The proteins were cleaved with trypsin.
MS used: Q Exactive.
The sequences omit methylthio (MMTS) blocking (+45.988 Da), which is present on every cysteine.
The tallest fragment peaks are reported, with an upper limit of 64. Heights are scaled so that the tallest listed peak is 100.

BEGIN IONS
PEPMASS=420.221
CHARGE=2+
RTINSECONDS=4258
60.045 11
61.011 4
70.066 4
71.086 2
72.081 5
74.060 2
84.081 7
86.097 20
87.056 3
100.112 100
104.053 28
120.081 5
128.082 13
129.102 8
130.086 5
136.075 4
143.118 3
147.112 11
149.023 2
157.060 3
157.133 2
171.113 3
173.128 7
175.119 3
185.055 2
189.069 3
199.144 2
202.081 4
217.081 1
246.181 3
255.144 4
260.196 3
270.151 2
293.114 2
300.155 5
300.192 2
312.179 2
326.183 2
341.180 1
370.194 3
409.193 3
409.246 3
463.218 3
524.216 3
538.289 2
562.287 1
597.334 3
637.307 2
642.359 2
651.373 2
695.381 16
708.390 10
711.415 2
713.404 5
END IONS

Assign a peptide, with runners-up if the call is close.
MGLEYVK (confidence 99%)

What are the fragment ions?
72.08 is Imm-V, 84.08 is Imm-K-17, 86.10 is Imm-L/I, 104.05 is Imm-M, 129.10 is y1-18, 130.09 is y1-17, 136.08 is Imm-Y, 147.11 is y1, 189.07 is b2, 246.18 is y2, 300.16 is int GLE, 409.25 is y3, 463.22 is int GLEY, 538.29 is y4, 651.37 is y5, 708.39 is y6

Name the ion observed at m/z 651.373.
The ion at m/z 651.373 is y5, corresponding to the last 5 residues (LEYVK), charge 1+.

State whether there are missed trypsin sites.
Zero.